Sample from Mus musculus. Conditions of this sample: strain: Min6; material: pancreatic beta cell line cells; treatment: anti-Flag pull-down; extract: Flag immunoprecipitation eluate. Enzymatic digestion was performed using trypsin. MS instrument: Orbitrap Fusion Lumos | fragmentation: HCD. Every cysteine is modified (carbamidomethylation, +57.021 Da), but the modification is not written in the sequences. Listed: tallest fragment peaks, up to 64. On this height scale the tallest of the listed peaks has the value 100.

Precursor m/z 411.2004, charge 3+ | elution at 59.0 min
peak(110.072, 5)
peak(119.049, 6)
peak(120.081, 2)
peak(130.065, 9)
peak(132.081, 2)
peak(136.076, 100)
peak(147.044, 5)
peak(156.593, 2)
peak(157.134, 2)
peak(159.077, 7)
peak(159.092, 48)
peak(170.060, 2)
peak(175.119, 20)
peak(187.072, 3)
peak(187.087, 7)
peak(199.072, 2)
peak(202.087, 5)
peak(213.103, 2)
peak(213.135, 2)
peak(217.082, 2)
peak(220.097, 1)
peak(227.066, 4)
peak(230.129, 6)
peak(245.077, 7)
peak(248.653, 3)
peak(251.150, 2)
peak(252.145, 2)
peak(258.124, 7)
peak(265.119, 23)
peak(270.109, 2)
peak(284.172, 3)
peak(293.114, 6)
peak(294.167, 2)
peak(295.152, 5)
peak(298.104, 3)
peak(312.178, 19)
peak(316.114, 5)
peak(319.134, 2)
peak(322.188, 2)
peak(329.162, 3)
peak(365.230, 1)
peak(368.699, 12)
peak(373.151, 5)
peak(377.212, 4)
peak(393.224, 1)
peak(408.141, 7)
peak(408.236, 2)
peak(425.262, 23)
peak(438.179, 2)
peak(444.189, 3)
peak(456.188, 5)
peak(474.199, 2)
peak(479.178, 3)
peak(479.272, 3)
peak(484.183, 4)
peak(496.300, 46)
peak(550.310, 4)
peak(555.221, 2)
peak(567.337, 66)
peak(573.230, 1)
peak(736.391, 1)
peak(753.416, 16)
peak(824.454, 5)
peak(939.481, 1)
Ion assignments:
y1+ +R: 175.12
y2+ +H: 312.18
y2++: 156.59
y3+ +L: 425.26
y3++: 213.14
y4+ +A: 496.30
y4++: 248.65
y5+ +A: 567.34
y5++: 284.17
y6+ +W: 753.42
y6++: 377.21
y7+ +A: 824.45
y8+ +D: 939.48
b2+ +YE: 293.11
b3+ +D: 408.14
b4+ +A: 479.18
y2-H2O+: 294.17
y2-NH3+: 295.15
y3-NH3+: 408.24
y4-NH3+: 479.27
y5-NH3+: 550.31
y6-NH3+: 736.39
y6-NH3++: 368.70
a2+: 265.12
DA-CO internal: 159.08
DA internal: 187.07
ED-CO internal: 217.08
ED-H2O internal: 227.07
AW-CO internal: 230.13
ED internal: 245.08
LH internal: 251.15
AW internal: 258.12
EDA-H2O internal: 298.10
EDA internal: 316.11
ALH internal: 322.19
AWA internal: 329.16
DAW internal: 373.15
AALH internal: 393.22
DAWA internal: 444.19
immonium H: 110.07
immonium Y: 136.08
immonium W: 159.09
Putative peptide: YEDAWAALHR 99%
Calculated mass: 1230.5782 Da
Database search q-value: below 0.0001
Protein: Dysbindin (Dtnbp1, Q91WZ8)
Neutral mass: 1230.579 Da
Order not shown by the fragments: Y1-E2